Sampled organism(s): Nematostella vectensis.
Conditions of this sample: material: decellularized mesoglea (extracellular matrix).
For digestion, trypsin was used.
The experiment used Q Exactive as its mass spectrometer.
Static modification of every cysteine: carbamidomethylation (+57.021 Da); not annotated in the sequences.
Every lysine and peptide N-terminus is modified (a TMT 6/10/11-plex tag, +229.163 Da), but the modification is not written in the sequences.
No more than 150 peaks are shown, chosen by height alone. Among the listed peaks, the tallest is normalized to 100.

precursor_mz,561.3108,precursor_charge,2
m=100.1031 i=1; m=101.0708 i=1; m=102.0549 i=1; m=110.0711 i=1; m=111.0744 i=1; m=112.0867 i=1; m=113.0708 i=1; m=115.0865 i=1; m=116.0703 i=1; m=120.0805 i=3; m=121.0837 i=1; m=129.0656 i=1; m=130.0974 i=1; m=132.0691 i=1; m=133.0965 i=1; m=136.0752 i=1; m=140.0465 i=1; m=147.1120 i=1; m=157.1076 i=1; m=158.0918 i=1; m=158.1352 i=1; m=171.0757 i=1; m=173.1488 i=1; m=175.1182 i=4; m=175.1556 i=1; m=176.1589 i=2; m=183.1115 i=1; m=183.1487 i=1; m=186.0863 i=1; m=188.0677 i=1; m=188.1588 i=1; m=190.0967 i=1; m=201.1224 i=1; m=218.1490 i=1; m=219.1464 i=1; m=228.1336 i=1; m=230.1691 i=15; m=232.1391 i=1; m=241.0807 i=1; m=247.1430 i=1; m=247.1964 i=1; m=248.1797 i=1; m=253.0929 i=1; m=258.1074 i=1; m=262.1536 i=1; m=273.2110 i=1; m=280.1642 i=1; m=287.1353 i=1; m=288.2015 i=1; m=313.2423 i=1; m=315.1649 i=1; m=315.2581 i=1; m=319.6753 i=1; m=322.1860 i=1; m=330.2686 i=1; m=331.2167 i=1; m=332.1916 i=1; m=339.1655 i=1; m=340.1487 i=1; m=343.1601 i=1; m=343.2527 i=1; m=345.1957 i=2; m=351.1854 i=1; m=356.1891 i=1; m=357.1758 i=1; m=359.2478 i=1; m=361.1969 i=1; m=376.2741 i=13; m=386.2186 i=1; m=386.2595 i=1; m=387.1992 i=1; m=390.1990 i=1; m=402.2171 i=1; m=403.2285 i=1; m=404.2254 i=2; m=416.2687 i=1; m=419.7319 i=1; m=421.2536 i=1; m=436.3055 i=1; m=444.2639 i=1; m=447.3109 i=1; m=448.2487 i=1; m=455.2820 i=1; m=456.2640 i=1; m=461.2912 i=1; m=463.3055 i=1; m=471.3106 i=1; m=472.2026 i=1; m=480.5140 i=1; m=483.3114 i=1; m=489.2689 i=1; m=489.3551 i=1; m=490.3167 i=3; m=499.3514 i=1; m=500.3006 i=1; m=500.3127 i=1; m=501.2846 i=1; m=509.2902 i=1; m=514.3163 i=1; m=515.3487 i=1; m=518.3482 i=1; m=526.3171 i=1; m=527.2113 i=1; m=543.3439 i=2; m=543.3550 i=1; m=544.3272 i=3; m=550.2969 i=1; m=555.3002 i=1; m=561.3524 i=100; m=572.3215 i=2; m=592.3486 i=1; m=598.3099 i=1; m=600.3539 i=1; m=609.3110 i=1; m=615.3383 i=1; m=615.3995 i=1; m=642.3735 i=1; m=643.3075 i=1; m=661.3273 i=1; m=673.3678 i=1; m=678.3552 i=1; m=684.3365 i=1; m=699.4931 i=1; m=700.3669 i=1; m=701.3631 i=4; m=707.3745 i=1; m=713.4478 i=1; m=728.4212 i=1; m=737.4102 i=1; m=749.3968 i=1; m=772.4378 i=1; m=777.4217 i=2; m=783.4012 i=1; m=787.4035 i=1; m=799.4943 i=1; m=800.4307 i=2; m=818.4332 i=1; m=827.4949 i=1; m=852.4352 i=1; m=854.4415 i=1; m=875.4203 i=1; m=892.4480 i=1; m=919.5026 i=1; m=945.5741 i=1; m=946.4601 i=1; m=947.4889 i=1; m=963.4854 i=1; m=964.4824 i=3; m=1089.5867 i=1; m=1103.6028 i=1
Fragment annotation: y1 +R 175.1182, y2 +F 322.1860, y3 +V 421.2536, y4 +E 550.2969, y5 +Q 678.3552, y6 +V 777.4217, b1 +D 345.1957, b2 +V 444.2639, b3 +Q 572.3215, b4 +E 701.3631, b5 +V 800.4307, y1-H2O 157.1076, y1-NH3 158.0918, y3-NH3 404.2254, y5-NH3 661.3273, b3-NH3 555.3002, b4-NH3 684.3365, b5-NH3 783.4012, a2 416.2687, a3 544.3272, a4 673.3678, a5 772.4378, internal-VQE-H2O 339.1655, internal-VQE 357.1758, imm Q 101.0708, imm E 102.0549, imm R-NH3 112.0867, imm F 120.0805, tag ion 230.1691, imm F M+1 121.0837
Peptide matches:
* DVQEVFR, 99%
Chemical formula: C47[13C]4H81N12[15N]O15; Monoisotopic mass: 1120.6080 Da; Precursor error: -0.8 ppm; Matched intensity: 23%; Backbone bonds with an ion: 6 of 6; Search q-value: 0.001; From protein: RNA helicase (NEMVEDRAFT_v1g236766, A7RYW1); Residues: 212-218; Species: Nematostella vectensis; Precursor neutral mass: 1120.607 Da; Order not shown by the fragments: none